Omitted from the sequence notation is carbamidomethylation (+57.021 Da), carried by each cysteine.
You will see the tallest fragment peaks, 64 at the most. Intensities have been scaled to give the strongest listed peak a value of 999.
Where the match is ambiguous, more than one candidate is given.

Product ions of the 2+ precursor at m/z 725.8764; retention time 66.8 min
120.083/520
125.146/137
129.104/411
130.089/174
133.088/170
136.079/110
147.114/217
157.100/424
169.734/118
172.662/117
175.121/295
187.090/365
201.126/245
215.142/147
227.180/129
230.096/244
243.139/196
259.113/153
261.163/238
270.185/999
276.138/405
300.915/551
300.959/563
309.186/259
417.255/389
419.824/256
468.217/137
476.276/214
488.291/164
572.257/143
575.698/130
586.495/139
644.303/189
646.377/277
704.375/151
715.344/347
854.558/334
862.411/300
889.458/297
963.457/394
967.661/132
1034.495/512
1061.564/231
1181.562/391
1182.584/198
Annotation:
- 175.121: y1
- 644.303: y5
- 715.344: y6
- 862.411: y7
- 963.457: y8
- 1034.495: y9
- 1181.562: y10
- 157.100: b1
- 270.185: b2
- 417.255: b3
- 488.291: b4
- 129.104: a1
- 261.163: internal IF
- 120.083: immonium F
Candidate peptides:
  (carb)-IIFATFASNMHR 0.90
Error: +13.5 ppm | Matched intensity: 45% | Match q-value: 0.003 | Neutral mass: 1449.738 Da

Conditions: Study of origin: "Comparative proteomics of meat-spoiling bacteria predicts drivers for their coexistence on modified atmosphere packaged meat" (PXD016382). Cleavage enzyme: trypsin. MS/MS on Q Exactive HF-X, fragmentation by HCD.